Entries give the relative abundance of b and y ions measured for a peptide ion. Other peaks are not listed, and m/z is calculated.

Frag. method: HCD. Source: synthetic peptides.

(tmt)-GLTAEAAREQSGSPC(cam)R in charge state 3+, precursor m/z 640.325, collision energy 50
175.119	89	y1
216.605	2	y3++
287.192	54	b1
335.150	8	y2
400.276	52	b2
432.202	29	y3
500.293	4	b8++
501.323	82	b3
519.234	8	y4
564.814	4	b9++
572.361	75	b4
576.256	19	y5
609.786	4	y11++
628.843	4	b10++
663.288	25	y6
700.870	5	b12++
701.403	100	b5
772.440	36	b6
791.346	15	y7
843.477	12	b7
920.389	17	y8

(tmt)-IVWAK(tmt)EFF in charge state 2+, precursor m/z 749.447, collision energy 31
343.254	100	b1
442.323	37	b2
528.852	6	b5++
593.373	30	b6++
628.402	10	b3
666.908	24	b7++
699.439	7	b4
799.455	7	y4
870.492	14	y5
1056.572	19	y6
1155.640	20	y7

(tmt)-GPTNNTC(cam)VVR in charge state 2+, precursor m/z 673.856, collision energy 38
175.119	100	y1
274.187	6	y2
287.192	31	b1
373.256	4	y3
485.292	9	b3
530.764	3	y9++
533.286	6	y4
599.335	13	b4
634.334	6	y5
713.378	15	b5
748.377	4	y6
814.426	16	b6
862.420	8	y7
963.468	4	y8
974.456	28	b7
1060.520	26	y9
1073.525	22	b8
1172.593	20	b9

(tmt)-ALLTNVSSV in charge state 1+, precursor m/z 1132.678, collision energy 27
301.207	14	b1
414.291	33	b2
527.375	55	b3
606.309	1	y6
628.423	38	b4
742.466	55	b5
832.477	3	y8
841.534	100	b6
928.567	39	b7
1015.599	21	b8

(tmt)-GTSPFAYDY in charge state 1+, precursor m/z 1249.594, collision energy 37
182.081	2	y1
287.192	25	b1
297.108	6	y2
388.239	62	b2
475.271	100	b3
572.324	6	b4
719.393	85	b5
775.330	3	y6
790.430	45	b6
953.493	11	b7
1068.520	21	b8

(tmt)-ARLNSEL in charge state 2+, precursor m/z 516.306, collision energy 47
132.102	100	y1
342.721	93	b4++
450.759	30	b6++
457.308	26	b2
570.393	44	b3
684.435	56	b4
771.467	11	b5
900.510	7	b6

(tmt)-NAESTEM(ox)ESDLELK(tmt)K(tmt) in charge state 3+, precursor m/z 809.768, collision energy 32
344.213	17	b1
376.276	25	y1
415.250	8	b2
423.812	25	y3++
488.334	8	y4++
544.293	25	b3
544.876	100	y5++
602.389	8	y6++
631.325	8	b4
645.905	25	y7++
733.534	8	y2
846.618	8	y3
861.415	17	b6
1339.552	8	b10